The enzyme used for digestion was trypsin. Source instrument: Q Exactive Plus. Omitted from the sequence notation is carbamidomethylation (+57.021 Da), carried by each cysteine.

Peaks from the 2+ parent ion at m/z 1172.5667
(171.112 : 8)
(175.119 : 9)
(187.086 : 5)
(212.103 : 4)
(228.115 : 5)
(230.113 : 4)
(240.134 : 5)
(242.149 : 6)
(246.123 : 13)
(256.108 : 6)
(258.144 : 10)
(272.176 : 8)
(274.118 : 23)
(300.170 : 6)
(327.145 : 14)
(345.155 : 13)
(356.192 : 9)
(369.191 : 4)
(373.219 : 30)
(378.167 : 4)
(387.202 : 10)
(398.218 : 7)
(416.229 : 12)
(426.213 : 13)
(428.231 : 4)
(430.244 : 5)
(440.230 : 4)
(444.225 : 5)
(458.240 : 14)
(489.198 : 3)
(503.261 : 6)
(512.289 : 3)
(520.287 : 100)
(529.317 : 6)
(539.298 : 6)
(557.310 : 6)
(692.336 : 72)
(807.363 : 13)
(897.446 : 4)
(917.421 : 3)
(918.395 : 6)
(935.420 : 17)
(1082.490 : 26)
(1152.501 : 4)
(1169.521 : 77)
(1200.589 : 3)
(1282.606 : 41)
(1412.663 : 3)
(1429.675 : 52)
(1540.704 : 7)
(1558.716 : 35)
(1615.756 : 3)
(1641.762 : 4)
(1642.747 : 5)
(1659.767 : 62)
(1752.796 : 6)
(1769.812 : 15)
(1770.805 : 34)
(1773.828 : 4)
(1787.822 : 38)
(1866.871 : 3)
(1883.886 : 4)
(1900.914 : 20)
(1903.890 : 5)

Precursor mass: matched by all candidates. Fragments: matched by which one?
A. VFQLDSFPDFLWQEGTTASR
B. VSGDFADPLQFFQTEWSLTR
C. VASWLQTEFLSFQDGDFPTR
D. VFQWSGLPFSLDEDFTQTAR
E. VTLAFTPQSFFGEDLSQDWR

C = VASWLQTEFLSFQDGDFPTR. How many b and y ions does each candidate match? 2 for A, 1 for B, 18 for C, 4 for D and 2 for E.

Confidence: almost certain
Explained peaks:
  171.112 b2
  175.119 y1
  212.103 internal-QT-H2O
  230.113 internal-QT
  240.134 b3-H2O
  242.149 internal-LQ
  246.123 internal-SW-CO
  256.108 internal-SW-H2O
  258.144 b3
  272.176 internal-WL-CO
  274.118 internal-SW
  300.170 internal-WL
  327.145 internal-ASW-H2O
  345.155 internal-ASW
  356.192 y3-NH3
  369.191 internal-SWL-H2O
  373.219 y3
  378.167 internal-TEF
  387.202 internal-SWL
  416.229 a4
  426.213 b4-H2O
  428.231 internal-WLQ
  444.225 b4
  458.240 internal-ASWL
  503.261 y4-NH3
  520.287 y4
  529.317 a5
  539.298 b5-H2O
  557.310 b5
  692.336 y6
  807.363 y7
  897.446 b8-H2O
  918.395 y8-NH3
  935.420 y8
  1082.490 y9
  1152.501 y10-NH3
  1169.521 y10
  1282.606 y11
  1429.675 y12
  1540.704 y13-H2O
  1558.716 y13
  1641.762 y14-H2O
  1642.747 y14-NH3
  1659.767 y14
  1769.812 y15-H2O
  1770.805 y15-NH3
  1787.822 y15
  1883.886 y16-NH3
  1900.914 y16